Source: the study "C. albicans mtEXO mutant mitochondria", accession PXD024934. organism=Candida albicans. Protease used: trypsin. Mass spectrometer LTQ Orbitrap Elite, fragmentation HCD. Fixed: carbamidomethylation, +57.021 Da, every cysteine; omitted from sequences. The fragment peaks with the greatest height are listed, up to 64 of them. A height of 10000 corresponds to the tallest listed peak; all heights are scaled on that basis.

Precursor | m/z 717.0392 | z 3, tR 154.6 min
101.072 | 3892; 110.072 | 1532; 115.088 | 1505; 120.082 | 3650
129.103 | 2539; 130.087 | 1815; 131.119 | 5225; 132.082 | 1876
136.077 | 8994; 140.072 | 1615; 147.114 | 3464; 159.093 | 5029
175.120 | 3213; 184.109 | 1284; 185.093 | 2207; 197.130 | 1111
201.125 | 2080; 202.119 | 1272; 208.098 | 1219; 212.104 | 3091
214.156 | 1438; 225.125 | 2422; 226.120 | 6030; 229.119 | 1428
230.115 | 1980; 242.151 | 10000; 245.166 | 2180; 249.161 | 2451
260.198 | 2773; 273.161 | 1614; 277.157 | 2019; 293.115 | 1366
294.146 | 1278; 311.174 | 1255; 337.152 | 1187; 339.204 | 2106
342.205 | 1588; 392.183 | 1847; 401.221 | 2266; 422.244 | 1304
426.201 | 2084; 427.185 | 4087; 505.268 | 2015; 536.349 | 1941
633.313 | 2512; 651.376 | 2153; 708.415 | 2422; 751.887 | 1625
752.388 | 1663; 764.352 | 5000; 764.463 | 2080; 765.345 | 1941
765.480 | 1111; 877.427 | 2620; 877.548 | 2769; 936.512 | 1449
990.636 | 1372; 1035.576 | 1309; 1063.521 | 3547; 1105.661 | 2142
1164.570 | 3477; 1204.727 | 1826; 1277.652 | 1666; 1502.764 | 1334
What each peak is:
m/z 175.120: y1
m/z 633.313: y5
m/z 764.352: y6
m/z 1063.521: y8
m/z 1164.570: y9
m/z 1277.652: y10
m/z 1502.764: y12
m/z 751.887: y12^2+
m/z 242.151: b2
m/z 225.125: b2-17
m/z 214.156: a2
m/z 339.204: internal PQL
m/z 401.221: internal LTW
m/z 101.072: Imm-Q
m/z 110.072: Imm-H
m/z 120.082: Imm-F
m/z 136.077: Imm-Y
m/z 159.093: Imm-W
m/z 752.388: y12^2+ isotope
Best candidate: LQIYEPQLTWIMSSFHR (very high)
Modifications: none
Calculated mass: 2148.0826 Da
Intensity explained: 41%
Bonds covered: 8 of 16
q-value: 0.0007
From protein: Uncharacterized protein (CAALFM_C201690WA, Q5ALU6)
Protein's organism: Candida albicans
Peptide ends: one end was not made by the enzyme